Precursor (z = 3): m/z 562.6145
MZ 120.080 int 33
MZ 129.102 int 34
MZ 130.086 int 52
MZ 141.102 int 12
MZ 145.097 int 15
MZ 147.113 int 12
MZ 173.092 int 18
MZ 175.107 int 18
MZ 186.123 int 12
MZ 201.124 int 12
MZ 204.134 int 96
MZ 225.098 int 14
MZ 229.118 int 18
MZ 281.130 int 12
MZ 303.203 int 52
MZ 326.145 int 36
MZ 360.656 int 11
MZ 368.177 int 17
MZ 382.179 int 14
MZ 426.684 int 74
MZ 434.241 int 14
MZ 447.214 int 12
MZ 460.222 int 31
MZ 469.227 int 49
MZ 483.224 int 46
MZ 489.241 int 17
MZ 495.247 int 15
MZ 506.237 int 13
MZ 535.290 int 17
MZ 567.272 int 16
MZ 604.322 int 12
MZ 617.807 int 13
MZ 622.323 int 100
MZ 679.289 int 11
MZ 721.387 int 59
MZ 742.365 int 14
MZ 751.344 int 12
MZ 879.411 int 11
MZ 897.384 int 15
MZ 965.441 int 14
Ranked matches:
- TTHSSHSGGLVSTMVK[+57.0215] 35%
- TTHSSHSGGLVSTM[+57.0215]VK 25%
- something else 40%
Too few site-determining ions to place the modification firmly.
Precursor neutral mass: 1684.822 Da
Peak assignments, assuming the first: y1 204.134, y2 303.203, y3 434.241, y4 535.290, y5 622.323, y6 721.387, y14++ 742.365, y14+++ 495.247, b6++ 326.145, b9++ 426.684, b10 965.441, b10++ 483.224, y1-H2O 186.123, b7-H2O++ 360.656, b12-H2O++ 567.272, a2 175.107, int HS 225.098

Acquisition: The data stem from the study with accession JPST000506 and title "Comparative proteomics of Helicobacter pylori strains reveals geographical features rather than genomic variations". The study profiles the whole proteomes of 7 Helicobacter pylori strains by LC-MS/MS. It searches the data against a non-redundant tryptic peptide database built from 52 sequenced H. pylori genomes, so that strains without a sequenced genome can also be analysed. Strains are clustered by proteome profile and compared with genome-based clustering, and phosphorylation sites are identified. The sample: organism: Helicobacter pylori. The protease used was trypsin.